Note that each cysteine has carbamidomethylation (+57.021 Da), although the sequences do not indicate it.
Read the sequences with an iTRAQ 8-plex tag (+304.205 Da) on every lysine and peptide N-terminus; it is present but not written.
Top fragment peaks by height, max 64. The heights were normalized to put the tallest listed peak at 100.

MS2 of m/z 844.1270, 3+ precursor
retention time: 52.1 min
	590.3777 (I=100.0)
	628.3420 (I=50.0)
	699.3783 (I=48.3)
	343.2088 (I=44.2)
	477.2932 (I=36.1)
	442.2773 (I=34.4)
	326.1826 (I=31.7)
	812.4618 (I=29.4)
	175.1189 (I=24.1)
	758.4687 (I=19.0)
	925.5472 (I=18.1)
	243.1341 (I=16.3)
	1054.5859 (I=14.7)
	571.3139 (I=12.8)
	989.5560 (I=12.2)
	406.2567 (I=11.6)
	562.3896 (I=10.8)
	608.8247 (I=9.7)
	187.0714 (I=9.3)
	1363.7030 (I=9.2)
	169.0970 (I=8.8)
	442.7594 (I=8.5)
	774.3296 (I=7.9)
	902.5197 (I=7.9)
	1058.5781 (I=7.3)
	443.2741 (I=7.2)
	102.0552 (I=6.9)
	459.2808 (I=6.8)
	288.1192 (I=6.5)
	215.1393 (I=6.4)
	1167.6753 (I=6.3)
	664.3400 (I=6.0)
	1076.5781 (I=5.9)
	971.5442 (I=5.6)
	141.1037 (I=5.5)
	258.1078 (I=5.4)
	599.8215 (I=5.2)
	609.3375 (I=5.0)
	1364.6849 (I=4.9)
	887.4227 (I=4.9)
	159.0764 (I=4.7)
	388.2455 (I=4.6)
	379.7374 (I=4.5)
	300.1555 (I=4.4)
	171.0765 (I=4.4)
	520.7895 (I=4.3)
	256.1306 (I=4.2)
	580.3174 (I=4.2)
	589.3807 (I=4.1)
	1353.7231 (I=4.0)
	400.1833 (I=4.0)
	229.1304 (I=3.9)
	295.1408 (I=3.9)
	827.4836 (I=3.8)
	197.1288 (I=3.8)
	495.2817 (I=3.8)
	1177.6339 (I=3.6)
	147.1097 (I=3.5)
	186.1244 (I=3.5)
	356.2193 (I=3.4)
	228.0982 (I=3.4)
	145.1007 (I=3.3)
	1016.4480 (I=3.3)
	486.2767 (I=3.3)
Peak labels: immonium E = 102.0552, internal PA-CO = 141.1037, internal AS = 159.0764, internal PA = 169.0970, y1 = 175.1189, internal GE = 187.0714, internal VP = 197.1288, internal EL-CO = 215.1393, y2-NH3 = 229.1304, internal EL = 243.1341, internal PAS = 256.1306, internal AGE = 258.1078, internal TGE = 288.1192, internal GEL = 300.1555, y3-NH3 = 326.1826, y3 = 343.2088, internal LEL = 356.2193, internal PASGS = 400.1833, b1 = 406.2567, y4 = 442.2773, b2-H2O = 459.2808, b2 = 477.2932, a3 = 562.3896, y5 = 571.3139, b3 = 590.3777, y6 = 628.3420, y7 = 699.3783, b5 = 758.4687, y8 = 812.4618, b6-H2O = 827.4836, b7 = 902.5197, y9 = 925.5472, b8-H2O = 971.5442, b8 = 989.5560, y10 = 1054.5859, b9-H2O = 1058.5781, b9 = 1076.5781, y11 = 1167.6753, b10 = 1177.6339, y13 = 1353.7231, b12 = 1363.7030
Proposed peptide: TALPASGSSTGELELLAGEVPAR [almost certain]
Mass error: -0.1 ppm
Intensity explained: 85%
Backbone bonds with an ion: 18 of 22
Neutral mass: 2529.359 Da
Order not shown by the fragments: P4-A5, S6-G7, G11-E12, P21-A22

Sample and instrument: Sample organism: Capra hircus. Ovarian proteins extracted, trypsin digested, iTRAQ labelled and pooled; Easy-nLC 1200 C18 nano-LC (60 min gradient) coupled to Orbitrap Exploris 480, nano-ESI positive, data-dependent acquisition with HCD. Sample conditions: strain: Anhui white goat; material: ovary; itraq mix: prepubertal and pubertal ovaries. The digesting enzyme was trypsin.